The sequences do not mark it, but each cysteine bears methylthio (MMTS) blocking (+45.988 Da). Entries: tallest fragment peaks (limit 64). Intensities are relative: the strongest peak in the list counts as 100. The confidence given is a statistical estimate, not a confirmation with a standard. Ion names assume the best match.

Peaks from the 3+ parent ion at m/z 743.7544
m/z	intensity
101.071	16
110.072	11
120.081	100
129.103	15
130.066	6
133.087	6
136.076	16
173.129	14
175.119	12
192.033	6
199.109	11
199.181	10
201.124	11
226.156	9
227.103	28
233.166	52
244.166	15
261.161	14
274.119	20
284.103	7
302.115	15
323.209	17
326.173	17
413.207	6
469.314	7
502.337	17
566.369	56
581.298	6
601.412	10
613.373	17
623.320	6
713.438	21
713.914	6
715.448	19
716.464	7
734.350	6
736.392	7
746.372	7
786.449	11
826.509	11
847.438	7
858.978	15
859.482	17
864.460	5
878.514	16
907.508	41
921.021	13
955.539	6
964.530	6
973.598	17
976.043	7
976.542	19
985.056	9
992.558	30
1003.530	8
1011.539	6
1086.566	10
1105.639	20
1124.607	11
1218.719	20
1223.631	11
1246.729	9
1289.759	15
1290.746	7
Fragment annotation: 175.12 [y1] | 502.34 [y4] | 601.41 [y5] | 715.45 [y6] | 878.51 [y7] | 992.56 [y8] | 1105.64 [y9] | 1218.72 [y10] | 1289.76 [y11] | 713.91 [y12 2+] | 921.02 [y16 2+] | 985.06 [y17 2+] | 261.16 [b2] | 1011.54 [b9] | 1124.61 [b10] | 864.46 [b15 2+] | 976.04 [y17-H2O 2+] | 976.54 [y17-NH3 2+] | 233.17 [a2] | 173.13 [internal SI-CO] | 201.12 [internal SI] | 101.07 [immonium Q] | 110.07 [immonium H] | 120.08 [immonium F] | 136.08 [immonium Y]
Call: FLQSIVDHALINYNVLITR (confidence 99%)
Chemical formula: C103H165N27O28 | Calculated mass: 2228.2317 Da | Mass error: +4.3 ppm | Intensity explained: 48% | Cleavages seen: 12 of 18 | From protein: Serine palmitoyltransferase 1 (LCB1, P25045) | Species: Saccharomyces cerevisiae | Order taken from the database: F1-L2, S4-D7, L16-T18

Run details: The biological source of the sample is Saccharomyces cerevisiae. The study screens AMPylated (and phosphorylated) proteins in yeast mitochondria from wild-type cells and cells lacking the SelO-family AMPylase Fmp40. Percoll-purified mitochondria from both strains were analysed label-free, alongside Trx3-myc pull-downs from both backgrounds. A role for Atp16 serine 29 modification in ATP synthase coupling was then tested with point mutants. Percoll-gradient purified mitochondria from YPGlyA-grown cells, guanidine lysis, acetone precipitation, tryptic digestion; Evosep One with Orbitrap Exploris 480, DDA positive mode; searches include phosphoadenosine (HKSTY) and phosphorylation variable modifications. Conditions of this sample: material: mitochondria; method: Orbitrap Exploris 480, DDA positive mode. Protein digestion was performed with trypsin.